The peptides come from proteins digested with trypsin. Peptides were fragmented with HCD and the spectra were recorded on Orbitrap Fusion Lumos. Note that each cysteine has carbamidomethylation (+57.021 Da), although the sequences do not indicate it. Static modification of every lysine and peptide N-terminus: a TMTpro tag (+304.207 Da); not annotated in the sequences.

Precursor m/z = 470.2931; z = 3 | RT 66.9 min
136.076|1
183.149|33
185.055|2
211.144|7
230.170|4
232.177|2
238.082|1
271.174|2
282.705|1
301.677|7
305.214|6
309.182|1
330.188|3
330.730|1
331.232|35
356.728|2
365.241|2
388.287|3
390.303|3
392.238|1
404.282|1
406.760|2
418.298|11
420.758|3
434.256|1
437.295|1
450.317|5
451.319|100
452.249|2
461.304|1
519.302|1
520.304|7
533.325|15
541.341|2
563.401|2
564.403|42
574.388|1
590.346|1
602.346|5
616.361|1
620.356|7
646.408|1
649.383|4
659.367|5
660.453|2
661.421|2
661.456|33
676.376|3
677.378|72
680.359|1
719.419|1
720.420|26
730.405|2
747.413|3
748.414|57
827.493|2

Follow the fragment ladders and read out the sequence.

For the precursor at m/z 470.2931 in charge state 3+, the neutral mass is 1407.857 Da.

y series, read from the C-terminus, starting from water plus a proton (19.018):
y1 451.319: +432.301 = K(+304.21)
y2 564.403: +113.084 = L/I
y3 661.456: +97.053 = P
MH+ exceeds the last y ion by 747.41, corresponding to an open gap

Here is the b series, read from the N-terminus and starting from a proton (1.007):
b1 418.298: +417.291 = L/I with the terminal +304.21
b2 533.325: +115.027 = D
b3 620.356: +87.031 = S
b4 677.378: +57.022 = G
b5 748.414: +71.036 = A
Gap between the last b ion and the whole peptide (MH+, less water): 642.44 = an open gap

The spectrum matches LDSGAPIK, whose calculated mass is 1407.858 Da. Note that the steps do not separate L from I.

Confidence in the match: very strong, 99%
Fragment ions: 183.149 int. PI-CO; 211.144 int. PI; 282.705 y2²⁺; 305.214 intact tag; 331.232 y3²⁺; 390.303 a1; 418.298 b1; 451.319 y1; 533.325 b2; 564.403 y2; 602.346 b3-H2O; 620.356 b3; 649.383 a4; 659.367 b4-H2O; 661.456 y3; 677.378 b4; 720.420 a5; 730.405 b5-H2O; 748.414 b5